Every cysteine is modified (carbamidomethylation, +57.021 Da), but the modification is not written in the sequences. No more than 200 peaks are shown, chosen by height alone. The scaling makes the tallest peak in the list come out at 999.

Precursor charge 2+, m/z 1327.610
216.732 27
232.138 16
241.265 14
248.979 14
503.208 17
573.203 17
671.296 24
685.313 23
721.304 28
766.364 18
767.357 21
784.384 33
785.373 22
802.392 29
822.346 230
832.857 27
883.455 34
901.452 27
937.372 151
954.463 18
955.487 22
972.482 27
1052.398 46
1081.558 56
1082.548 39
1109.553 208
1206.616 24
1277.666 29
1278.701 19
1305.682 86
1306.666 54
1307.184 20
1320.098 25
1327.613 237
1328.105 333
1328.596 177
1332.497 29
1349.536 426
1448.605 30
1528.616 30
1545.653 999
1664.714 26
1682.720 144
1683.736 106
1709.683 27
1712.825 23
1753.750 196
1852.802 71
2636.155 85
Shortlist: {"VSATENSLVAHPVPAEDDTCNSQGR": "probable"}
Elemental formula: C107H172N34O43S
Theoretical neutral mass: 2653.2038 Da
Share of listed intensity explained: 72%
Backbone bonds with an ion: 11 of 24
Residues whose order the peaks leave open: V1-L8, P14-E16, C20-Q23, G24-R25
Assignments: y2 at 232.138; b7-H2O at 671.296; y6 at 721.304; b8-H2O at 784.384; b8-NH3 at 785.373; b8 at 802.392; y7 at 822.346; y15-H2O++ at 832.857; b9-H2O at 883.455; b9 at 901.452; y8 at 937.372; b10-NH3 at 955.487; b10 at 972.482; y9 at 1052.398; a11 at 1081.558; b11 at 1109.553; b12 at 1206.616; b13 at 1305.682; y12-NH3 at 1332.497; y12 at 1349.536; y13 at 1448.605; y14-NH3 at 1528.616; y14 at 1545.653; y15-H2O at 1664.714; y15 at 1682.720; y15 M+1 at 1683.736; y16 at 1753.750; y17 at 1852.802

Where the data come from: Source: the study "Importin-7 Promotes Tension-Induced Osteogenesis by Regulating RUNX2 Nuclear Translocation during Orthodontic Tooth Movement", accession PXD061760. The sample was obtained from Rattus norvegicus. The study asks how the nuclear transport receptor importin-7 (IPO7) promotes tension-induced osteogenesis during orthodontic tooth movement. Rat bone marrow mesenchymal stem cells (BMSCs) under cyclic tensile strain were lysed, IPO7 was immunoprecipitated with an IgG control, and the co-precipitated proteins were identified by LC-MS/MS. Experimental condition: material: bone marrow mesenchymal stem cells (lysate); pull-down: anti-IPO7 antibody; extract: immunoprecipitate. Proteins were digested with trypsin. The mass spectrometer was Q Exactive. Where isotope peaks gave a fragment's charge, it was converted to its singly charged m/z.